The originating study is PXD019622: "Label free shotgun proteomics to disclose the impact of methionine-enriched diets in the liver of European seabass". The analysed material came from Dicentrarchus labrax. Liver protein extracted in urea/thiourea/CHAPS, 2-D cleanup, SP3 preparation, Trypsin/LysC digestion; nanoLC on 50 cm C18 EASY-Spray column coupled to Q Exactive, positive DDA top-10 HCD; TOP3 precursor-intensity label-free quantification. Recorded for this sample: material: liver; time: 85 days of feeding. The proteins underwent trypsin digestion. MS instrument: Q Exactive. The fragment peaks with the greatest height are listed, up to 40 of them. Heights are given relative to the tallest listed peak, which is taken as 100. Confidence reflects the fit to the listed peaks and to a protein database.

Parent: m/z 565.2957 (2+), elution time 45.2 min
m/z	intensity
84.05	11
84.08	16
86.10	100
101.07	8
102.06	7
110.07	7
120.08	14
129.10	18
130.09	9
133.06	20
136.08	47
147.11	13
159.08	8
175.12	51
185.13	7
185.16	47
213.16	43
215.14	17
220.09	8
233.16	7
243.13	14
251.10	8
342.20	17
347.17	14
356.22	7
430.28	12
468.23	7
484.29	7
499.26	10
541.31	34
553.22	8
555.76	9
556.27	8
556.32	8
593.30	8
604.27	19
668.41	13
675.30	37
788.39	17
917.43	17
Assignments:
| m/z | ion |
|---|---|
| 175.12 | y1 +R |
| 604.27 | y5 |
| 675.30 | y6 +A |
| 788.39 | y7 +L |
| 917.43 | y8 +E |
| 213.16 | b2 +VL |
| 342.20 | b3 +E |
| 185.16 | a2 |
| 185.13 | int LA |
| 215.14 | int LE-CO |
| 243.13 | int LE |
| 356.22 | int LEL |
| 84.05 | imm E-H2O |
| 86.10 | imm L/I |
| 102.06 | imm E |
Best hit: VLELAAENDR (prob. 99%)
Monoisotopic mass: 1128.5775 Da | Explained intensity: 56% | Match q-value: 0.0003 | From protein: CCAAT enhancer binding protein beta (cebpb, A0A8C4HP92) | Observed mass: 1128.577 Da